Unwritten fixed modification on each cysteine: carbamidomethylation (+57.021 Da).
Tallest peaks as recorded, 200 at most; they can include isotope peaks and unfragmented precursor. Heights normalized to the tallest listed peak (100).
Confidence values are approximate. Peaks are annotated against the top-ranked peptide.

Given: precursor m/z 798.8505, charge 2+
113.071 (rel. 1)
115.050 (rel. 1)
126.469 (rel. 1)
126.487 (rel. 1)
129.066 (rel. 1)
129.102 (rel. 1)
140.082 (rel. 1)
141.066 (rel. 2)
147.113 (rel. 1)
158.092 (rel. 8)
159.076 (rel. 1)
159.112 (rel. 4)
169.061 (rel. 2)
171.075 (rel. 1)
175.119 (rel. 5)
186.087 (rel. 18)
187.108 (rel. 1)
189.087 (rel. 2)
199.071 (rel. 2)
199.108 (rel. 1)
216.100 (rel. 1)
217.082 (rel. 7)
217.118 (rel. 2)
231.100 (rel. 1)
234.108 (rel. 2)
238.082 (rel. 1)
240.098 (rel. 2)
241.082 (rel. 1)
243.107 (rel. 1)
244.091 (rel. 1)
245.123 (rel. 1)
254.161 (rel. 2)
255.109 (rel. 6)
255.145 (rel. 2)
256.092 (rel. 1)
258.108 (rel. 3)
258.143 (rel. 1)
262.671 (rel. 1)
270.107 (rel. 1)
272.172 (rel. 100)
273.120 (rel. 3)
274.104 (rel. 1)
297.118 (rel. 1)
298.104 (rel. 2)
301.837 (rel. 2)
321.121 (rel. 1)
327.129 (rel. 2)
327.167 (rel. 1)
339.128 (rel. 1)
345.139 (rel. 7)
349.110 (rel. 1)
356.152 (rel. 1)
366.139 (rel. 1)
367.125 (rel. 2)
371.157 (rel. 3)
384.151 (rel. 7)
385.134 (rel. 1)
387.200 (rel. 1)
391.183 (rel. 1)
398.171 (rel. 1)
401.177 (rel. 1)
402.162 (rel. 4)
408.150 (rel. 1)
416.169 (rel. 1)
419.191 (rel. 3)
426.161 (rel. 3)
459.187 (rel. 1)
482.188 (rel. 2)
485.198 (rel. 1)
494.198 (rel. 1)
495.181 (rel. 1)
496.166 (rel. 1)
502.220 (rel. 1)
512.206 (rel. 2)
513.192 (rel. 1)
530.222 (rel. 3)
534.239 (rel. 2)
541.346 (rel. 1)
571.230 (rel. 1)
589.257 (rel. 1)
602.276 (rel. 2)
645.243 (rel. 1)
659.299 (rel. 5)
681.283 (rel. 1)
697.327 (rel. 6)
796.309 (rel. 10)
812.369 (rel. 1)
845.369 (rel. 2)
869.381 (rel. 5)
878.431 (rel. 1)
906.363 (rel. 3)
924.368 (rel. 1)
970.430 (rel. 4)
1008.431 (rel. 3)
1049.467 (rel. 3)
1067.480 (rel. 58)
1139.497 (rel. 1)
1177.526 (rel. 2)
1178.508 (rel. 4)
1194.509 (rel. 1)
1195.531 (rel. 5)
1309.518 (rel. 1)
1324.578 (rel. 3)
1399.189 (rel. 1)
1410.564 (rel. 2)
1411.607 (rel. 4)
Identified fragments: 272.172: y2+, 1067.480: y9+, 186.087: b2+, 158.092: a2+, 384.151: b4-H2O+, 345.139: SEQ internal, 217.082: SE internal, 255.109: b3-H2O+, 697.327: y5+, 1195.531: y10+, 869.381: y7+, 175.119: y1+, 1411.607: y12+, 1178.508: y10-NH3+, 402.162: b4+, 970.430: y8+, 530.222: b5+, 273.120: b3+, 1324.578: y11+, 371.157: PTGD internal, 1049.467: y9-H2O+, 258.108: EQ internal, 327.129: SEQ-H2O internal, 169.061: b2-NH3+, 240.098: EQ-H2O internal, 141.066: AS-H2O internal, 512.206: b5-H2O+, 254.161: y2-H2O+, 1177.526: y10-H2O+, 189.087: SE-CO internal, 534.239: y9++, 255.145: y2-NH3+, 199.071: SE-H2O internal, 256.092: b3-NH3+, 385.134: b4-NH3+, 812.369: y6+, 513.192: b5-NH3+, 681.283: PTGDYF internal, 245.123: a3+, 387.200: y3+, 199.108: PT internal, 274.104: TGD internal, 159.076: AS internal, 589.257: y10-H2O++, 327.167: QPT internal
Peptide: NASEQPTGDYFDPR
Estimated confidence: 99%
Modifications: none
Molecular formula: C68H97N19O26
Explained intensity: 80%
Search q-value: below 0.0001
Stretches of unproven order: N1-A2, Y10-F11

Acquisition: Organism: Sordaria macrospora. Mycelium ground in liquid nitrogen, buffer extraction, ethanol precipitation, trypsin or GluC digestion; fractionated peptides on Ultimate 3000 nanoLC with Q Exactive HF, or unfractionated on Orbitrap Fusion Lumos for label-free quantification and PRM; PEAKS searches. Conditions of this sample: strain: R19027 (wild type); genotype: wild type; genome: PRJNA391581; material: mycelium; time: 7 days; medium: BMM liquid medium; method: trypsin digestion, pH 8. The proteins had been digested by trypsin.